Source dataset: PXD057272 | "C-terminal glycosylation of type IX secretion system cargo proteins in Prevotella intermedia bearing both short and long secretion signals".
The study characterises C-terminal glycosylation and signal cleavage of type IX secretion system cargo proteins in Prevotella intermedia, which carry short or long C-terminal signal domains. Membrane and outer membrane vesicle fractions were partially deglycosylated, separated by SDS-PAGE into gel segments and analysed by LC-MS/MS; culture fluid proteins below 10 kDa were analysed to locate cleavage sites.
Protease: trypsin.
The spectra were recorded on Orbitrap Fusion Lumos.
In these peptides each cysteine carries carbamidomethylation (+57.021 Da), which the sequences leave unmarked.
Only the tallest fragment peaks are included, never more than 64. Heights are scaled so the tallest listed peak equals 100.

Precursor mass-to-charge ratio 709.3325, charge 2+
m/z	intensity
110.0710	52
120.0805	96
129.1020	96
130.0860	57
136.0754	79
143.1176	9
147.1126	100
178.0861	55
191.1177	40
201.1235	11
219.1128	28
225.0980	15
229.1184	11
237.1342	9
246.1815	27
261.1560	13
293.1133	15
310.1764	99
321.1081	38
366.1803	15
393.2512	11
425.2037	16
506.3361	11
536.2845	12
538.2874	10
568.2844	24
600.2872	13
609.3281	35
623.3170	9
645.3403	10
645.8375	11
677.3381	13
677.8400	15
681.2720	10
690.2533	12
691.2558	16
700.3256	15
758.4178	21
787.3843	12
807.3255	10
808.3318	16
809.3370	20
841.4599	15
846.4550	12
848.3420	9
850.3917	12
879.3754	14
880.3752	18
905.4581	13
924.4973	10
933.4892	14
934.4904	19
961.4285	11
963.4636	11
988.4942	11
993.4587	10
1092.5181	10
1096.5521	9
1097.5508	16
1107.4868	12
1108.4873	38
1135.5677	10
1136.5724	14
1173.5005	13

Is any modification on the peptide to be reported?
Yes. Modification list: oxidation on M4 and oxidation on M5.

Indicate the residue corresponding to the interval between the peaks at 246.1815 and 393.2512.
The interval measures 147.0697 and matches phenylalanine (F), residue mass 147.0684.

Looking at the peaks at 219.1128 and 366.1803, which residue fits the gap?
For a gap of 147.0675, the match is phenylalanine (F), with residue mass 147.0684.

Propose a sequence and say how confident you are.
AFFM[Oxidation]M[Oxidation]HDLFVK
Assignment confidence: 99%

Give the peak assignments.
147.1126: y1+, 246.1815: y2+, 393.2512: y3+, 506.3361: y4+, 758.4178: y6+, 905.4581: y7+, 600.2872: y9++, 219.1128: b2+, 366.1803: b3+, 129.1020: y1-H2O+, 130.0860: y1-NH3+, 841.4599: y7-CH4SO+, 988.4942: y8-CH4SO+, 1135.5677: y9-CH4SO+, 568.2844: y9-CH4SO++, 848.3420: b7-CH4SO+, 961.4285: b8-CH4SO+, 1108.4873: b9-CH4SO+, 191.1177: a2+, 677.3381: precursor-CH4SO++, 700.3256: precursor-H2O++, 110.0710: immonium H, 120.0805: immonium F, 677.8400: precursor-CH4SO++ 13C, 1136.5724: y9-CH4SO+ 13C

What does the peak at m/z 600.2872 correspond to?
Ion y9++ is the peak at m/z 600.2872: the last 9 residues (FMMHDLFVK), charge 2+.

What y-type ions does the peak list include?
y1, y2, y3, y4, y6, y7 and y9.